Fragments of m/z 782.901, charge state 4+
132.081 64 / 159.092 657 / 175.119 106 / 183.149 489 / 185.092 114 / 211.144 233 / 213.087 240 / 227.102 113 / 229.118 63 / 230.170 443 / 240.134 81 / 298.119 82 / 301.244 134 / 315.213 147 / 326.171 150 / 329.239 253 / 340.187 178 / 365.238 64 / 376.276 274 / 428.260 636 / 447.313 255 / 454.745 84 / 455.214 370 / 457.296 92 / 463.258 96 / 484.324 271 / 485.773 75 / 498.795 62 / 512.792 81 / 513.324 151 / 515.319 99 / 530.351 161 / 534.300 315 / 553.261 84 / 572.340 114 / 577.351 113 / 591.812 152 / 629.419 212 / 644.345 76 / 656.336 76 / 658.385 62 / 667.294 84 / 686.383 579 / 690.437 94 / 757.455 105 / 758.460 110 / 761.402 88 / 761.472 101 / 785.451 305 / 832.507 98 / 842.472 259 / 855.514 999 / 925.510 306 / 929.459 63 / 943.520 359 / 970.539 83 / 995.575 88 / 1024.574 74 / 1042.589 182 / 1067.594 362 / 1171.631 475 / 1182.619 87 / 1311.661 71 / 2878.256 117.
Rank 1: [TMT6plex]-VWGNVGTVEWADPIEDPDPEVM[Oxidation]AK[TMT6plex] - very likely
Bond coverage: 11 of 23
Taxon: Homo sapiens
Residues whose order the peaks leave open: W10-M22
Interpreted peaks: Imm-W (159.09); whole tag (230.17); a1 (301.24); internal-DPI (326.17); b1 (329.24); internal-PIE (340.19); y1 (376.28); y2 (447.31); internal-DPIE (455.21); b2 (515.32); y3-CH4SO (530.35); b3 (572.34); y4-CH4SO (629.42); a4 (658.39); internal-PIEDPD (667.29); b4 (686.38); a5 (757.46); y5-CH4SO (758.46); b5 (785.45); b6 (842.47); y6-CH4SO (855.51); b7-H2O (925.51); b7 (943.52); y7-CH4SO (970.54); b8-H2O (1024.57); b8 (1042.59); y8-CH4SO (1067.59); b9 (1171.63); y9-CH4SO (1182.62); y10-CH4SO (1311.66)

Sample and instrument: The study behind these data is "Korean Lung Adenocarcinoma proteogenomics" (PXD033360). Organism of origin: Homo sapiens. Experimental condition: material: lung tissue; clinical group: never-smoker lung adenocarcinoma without EGFR or ALK alteration; extract: tryptic peptides, high-pH reversed-phase fraction, global proteome; fraction: 13. Proteolysis: trypsin. Peptides were fragmented with HCD and the spectra were recorded on Q Exactive.